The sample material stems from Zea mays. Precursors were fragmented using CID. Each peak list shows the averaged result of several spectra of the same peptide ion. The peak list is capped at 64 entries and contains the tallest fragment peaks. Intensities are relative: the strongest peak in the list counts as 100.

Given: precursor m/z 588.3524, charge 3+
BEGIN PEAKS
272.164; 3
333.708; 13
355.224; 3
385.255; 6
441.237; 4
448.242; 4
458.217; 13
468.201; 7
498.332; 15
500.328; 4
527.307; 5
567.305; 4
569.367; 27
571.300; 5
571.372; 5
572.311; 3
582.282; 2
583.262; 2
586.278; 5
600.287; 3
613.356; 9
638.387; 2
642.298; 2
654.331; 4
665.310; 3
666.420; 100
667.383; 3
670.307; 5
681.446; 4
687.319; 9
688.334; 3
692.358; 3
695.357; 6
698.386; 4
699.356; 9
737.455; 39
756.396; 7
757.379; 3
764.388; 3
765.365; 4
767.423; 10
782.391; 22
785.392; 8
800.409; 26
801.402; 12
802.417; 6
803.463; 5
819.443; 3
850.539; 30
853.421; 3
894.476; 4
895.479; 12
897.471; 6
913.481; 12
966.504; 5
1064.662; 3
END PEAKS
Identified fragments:
272.164: y2+
385.255: y3+
498.332: y4+
569.367: y5+
666.420: y6+
737.455: y7+
850.539: y8+
1064.662: y10+
458.217: b4+
571.300: b5+
699.356: b6+
800.409: b7+
913.481: b8+
782.391: b7-H2O+
895.479: b8-H2O+
572.311: b5+ M+1
801.402: b7+ M+1
802.417: b7+ M+2
Candidate: ISEQLQTLIAPAILPR [0.99]
Modifications: none
Formula: C80H139N21O23
Intensity explained: 66%
Backbone bonds with an ion: 11 of 15